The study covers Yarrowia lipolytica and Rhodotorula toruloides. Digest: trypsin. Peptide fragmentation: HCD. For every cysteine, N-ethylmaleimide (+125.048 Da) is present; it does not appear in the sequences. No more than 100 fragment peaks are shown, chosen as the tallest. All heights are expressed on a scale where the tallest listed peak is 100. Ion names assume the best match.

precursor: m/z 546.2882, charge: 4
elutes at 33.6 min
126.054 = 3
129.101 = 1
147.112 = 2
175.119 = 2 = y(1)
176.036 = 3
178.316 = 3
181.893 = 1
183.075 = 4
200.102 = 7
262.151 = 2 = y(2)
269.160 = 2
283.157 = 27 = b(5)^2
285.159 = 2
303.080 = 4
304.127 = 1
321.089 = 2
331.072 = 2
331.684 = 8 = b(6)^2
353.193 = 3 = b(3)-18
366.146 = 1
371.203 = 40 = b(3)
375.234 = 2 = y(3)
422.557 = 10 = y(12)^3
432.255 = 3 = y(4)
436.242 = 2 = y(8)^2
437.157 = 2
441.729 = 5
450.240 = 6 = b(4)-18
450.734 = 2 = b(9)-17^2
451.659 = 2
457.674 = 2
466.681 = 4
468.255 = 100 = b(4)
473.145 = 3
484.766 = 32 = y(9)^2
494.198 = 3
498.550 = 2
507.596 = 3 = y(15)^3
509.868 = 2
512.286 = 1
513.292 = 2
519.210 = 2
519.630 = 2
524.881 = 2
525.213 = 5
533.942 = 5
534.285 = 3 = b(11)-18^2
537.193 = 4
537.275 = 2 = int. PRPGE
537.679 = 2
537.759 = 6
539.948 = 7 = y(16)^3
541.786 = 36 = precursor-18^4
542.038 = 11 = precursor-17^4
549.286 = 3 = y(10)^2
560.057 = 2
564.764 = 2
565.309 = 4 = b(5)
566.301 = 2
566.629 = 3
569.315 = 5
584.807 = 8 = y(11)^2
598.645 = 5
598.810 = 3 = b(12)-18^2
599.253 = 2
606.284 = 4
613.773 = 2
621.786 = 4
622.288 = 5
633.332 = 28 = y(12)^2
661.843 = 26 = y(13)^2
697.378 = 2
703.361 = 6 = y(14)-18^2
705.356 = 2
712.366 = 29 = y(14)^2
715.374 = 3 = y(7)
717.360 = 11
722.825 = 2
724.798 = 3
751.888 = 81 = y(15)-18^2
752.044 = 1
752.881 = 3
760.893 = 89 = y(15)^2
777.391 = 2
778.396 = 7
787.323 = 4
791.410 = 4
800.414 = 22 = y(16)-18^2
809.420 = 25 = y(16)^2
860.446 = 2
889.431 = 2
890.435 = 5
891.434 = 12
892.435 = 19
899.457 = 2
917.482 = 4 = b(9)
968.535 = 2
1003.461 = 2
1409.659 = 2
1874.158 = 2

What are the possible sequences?
  RVDPPPPTGPAEPRPGEGISR, 99%

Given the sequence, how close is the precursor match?
Theoretical m/z = 546.2895, thus error = -2.5 ppm.

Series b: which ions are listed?
b3, b4, b5, b6 and b9.